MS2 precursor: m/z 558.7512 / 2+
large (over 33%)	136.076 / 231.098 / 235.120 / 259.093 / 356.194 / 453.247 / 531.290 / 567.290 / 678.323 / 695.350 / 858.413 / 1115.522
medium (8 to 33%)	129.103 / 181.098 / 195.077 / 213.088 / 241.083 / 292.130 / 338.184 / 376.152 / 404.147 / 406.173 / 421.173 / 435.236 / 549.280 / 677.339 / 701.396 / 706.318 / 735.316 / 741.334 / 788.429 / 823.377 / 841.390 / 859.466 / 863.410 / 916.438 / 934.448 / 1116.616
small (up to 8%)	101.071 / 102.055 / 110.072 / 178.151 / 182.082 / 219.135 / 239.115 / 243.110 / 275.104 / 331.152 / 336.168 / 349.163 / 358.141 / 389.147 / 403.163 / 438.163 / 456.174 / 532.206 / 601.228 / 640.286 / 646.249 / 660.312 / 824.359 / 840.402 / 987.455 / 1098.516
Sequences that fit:
* EEYQNPHTV - confident
Calculated monoisotopic mass: 1115.4884 Da; Mass error: -0.5 ppm; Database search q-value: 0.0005; Taxon: Homo sapiens; Neutral mass: 1115.488 Da; Order taken from the database: T8-V9
Marked peaks: 858.41 [y7]; 136.08 [imm. Y]; 453.25 [y4]; 356.19 [y3]; 567.29 [y5]; 678.32 [y6-17]; 695.35 [y6]; 231.10 [a2]; 259.09 [b2]; 235.12 [internal-PH]; 241.08 [b2-18]; 435.24 [y4-18]; 292.13 [internal-YQ]; 841.39 [y7-17]; 338.18 [y3-18]; 404.15 [b3-18]; 677.34 [y6-18]; 421.17 [internal-EYQ]; 549.28 [y5-18]; 406.17 [internal-YQN]; 840.40 [y7-18]; 987.46 [y8]; 239.12 [internal-HT]; 219.14 [y2]; 243.11 [internal-QN]; 532.21 [b4-18]; 102.06 [a1]; 646.25 [b5-18]; 349.16 [internal-NPH]; 101.07 [imm. Q]; 403.16 [internal-EYQ-18]; 336.17 [internal-PHT]; 110.07 [imm. H]

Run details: Source species: Homo sapiens. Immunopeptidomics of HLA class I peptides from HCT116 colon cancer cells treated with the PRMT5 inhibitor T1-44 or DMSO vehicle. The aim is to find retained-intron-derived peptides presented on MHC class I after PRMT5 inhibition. Recorded for this sample: strain: HCT116; material: colon cancer cells. No protease was added before measurement. Tandem mass spectra were obtained on Orbitrap Fusion Lumos.